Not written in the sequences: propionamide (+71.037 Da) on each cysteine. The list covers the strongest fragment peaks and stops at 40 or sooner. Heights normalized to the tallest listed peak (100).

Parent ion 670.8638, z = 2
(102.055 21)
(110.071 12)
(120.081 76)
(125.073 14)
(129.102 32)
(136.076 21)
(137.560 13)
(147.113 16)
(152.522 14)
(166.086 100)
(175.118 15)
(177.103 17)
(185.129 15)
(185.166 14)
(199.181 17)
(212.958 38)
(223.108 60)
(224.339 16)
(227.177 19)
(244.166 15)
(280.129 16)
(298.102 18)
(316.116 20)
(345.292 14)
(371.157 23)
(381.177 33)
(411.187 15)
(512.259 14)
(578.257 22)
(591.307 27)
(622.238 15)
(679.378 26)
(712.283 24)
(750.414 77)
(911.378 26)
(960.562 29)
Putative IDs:
1) LLVSHEAPLTGGF (0.99)
Calculated monoisotopic mass: 1339.7136 Da; Precursor mass error: -0.4 ppm; Protein match: 2-oxoisovalerate dehydrogenase subunit beta, mitochondrial (BCKDHB, P21839); Observed mass: 1339.713 Da; Peptide ends: one end was not made by the enzyme
Ion assignments: 166.086 (y1), 750.414 (b7), 120.081 (imm F), 223.108 (y2), 381.177 (y4), 679.378 (b6), 102.055 (imm E), 227.177 (b2), 199.181 (a2), 280.129 (y3), 110.071 (imm H)

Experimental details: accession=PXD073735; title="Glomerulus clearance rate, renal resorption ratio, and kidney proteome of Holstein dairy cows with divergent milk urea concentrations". This sample is of Bos taurus origin. Experimental condition: strain: German Holstein; material: kidney cortex and medulla; medium: total mixed ration, 15% crude protein. The peptides result from digestion with trypsin. Note that the instrument was Q Exactive HF.